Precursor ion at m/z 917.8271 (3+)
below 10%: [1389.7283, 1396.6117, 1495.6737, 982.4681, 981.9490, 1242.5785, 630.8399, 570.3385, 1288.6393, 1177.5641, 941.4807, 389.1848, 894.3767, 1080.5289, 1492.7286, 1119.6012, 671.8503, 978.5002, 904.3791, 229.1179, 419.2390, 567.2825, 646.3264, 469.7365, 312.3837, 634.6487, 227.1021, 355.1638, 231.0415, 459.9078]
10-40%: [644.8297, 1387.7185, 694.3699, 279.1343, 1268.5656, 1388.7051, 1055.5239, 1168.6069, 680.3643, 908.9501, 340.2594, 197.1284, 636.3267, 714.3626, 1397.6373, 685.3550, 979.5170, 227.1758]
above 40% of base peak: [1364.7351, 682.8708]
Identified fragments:
y4 567.2825
y5 +F 714.3626
y7 +NL 941.4807
y8 +N 1055.5239
y9 +I 1168.6069
y11 +PV 1364.7351
y11^2+ 682.8708
b12 1288.6393
b12^2+ 644.8297
b13 +V 1387.7185
b13^2+ 694.3699
b12-NH3^2+ 636.3267
b13-H2O^2+ 685.3550
internal-VP 197.1284
internal-PE 227.1021
Peptide: LPLHDKETPEGAVPVINNLFQTYR - highly likely
Modified residues: none
Chemical formula: C125H195N33O37
Theoretical neutral mass: 2750.4392 Da
Precursor mass error: +7.4 ppm
Bond coverage: 7 of 23
Taxon: Saccharomyces cerevisiae

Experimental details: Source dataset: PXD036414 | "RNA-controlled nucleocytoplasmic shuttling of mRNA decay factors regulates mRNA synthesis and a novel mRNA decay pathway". The sample was taken from Saccharomyces cerevisiae. Sample conditions: treatment: anti-FLAG pull-down (bait Xrn1-FLAG); extract: SDS-PAGE in-gel tryptic digest. Digestion: trypsin. Precursors were fragmented using HCD; instrument: Q Exactive.